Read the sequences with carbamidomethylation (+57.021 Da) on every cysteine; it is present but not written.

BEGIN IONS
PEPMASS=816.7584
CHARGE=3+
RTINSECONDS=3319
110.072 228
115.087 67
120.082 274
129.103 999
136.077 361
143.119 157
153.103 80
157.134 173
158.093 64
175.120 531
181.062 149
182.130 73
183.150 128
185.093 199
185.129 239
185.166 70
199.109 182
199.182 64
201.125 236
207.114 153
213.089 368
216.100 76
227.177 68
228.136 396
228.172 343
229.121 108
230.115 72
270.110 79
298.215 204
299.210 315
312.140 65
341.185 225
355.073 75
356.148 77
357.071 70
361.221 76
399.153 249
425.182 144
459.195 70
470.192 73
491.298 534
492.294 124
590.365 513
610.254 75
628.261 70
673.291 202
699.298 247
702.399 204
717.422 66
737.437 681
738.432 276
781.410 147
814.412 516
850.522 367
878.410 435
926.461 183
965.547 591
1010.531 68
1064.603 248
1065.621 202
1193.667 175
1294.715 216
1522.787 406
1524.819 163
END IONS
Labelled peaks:
175.12,y1
491.30,y4
590.37,y5
737.44,y6
850.52,y7
965.55,y8
1193.67,y10
1294.72,y11
1522.79,y13
228.17,b2
299.21,b3
926.46,b9
158.09,y1-17
270.11,int. PDG
399.15,int. PDGE
459.20,int. PMTE
628.26,int. PDGETQ
673.29,int. PMTEVD
120.08,imm(F)
Proposed sequence: VKAPDGETQPMTEVDLFVSTKR (0.99)
Modified residues: none | Formula: C106H174N28O36S | Calculated mass: 2447.2366 Da | Precursor mass error: +6.8 ppm | Share of listed intensity explained: 41% | Cleavages seen: 11 of 21 | From protein: Amyloid-beta A4 precursor protein-binding family A member 3 (APBA3, O96018) | Neutral mass: 2447.253 Da | Residues whose order the peaks leave open: V1-K2, P4-Q9, P10-M11, E13-V14, S19-K21

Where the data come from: Organism of origin: Homo sapiens. The protein sample was treated with trypsin for digestion. Fragmented using HCD.